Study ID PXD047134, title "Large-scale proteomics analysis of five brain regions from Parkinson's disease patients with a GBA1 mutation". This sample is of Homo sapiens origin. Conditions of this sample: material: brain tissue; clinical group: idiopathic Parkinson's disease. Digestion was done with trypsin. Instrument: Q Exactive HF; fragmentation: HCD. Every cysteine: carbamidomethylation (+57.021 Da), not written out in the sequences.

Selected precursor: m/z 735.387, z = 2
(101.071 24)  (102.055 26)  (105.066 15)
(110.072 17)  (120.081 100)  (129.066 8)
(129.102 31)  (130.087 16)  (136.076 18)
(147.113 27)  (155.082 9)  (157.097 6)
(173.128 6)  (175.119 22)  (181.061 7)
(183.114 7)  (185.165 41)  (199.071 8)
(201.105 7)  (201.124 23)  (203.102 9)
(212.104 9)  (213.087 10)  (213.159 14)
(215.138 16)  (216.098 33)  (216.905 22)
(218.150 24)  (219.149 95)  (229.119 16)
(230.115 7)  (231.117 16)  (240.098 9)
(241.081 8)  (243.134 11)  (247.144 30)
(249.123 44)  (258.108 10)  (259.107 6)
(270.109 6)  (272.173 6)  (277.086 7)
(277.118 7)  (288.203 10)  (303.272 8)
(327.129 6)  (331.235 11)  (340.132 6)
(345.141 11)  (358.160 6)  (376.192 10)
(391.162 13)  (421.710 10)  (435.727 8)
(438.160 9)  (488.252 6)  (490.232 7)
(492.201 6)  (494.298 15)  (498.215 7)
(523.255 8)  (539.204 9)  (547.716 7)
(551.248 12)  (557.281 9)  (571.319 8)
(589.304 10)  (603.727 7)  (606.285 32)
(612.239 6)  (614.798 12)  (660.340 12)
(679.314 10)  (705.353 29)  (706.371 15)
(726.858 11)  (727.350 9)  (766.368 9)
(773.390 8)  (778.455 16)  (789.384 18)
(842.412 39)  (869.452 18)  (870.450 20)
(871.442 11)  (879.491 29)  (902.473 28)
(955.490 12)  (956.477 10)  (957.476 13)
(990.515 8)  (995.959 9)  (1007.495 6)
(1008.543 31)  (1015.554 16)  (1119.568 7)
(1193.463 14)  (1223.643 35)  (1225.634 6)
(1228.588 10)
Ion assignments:
147.113  y1 +K
218.150  y2 +A
331.235  y3 +I
494.298  y4 +Y
778.455  y7 +GNL
879.491  y8 +T
1008.543  y9 +E
1223.643  y11 +SQ
247.144  b2 +FV
129.102  y1-H2O
130.087  y1-NH3
201.124  y2-NH3
990.515  y9-H2O
1119.568  y10-NH3
219.149  a2
327.129  int(SQE-H2O)
345.141  int(SQE)
101.071  immonium Q
102.055  immonium E
120.081  immonium F
136.076  immonium Y
Candidate: FVSQETGNLYIAK (0.99)
Molecular formula: C67H104N16O21
Cleavages seen: 8 of 12
Stretches of unproven order: F1-V2, S3-Q4, G7-L9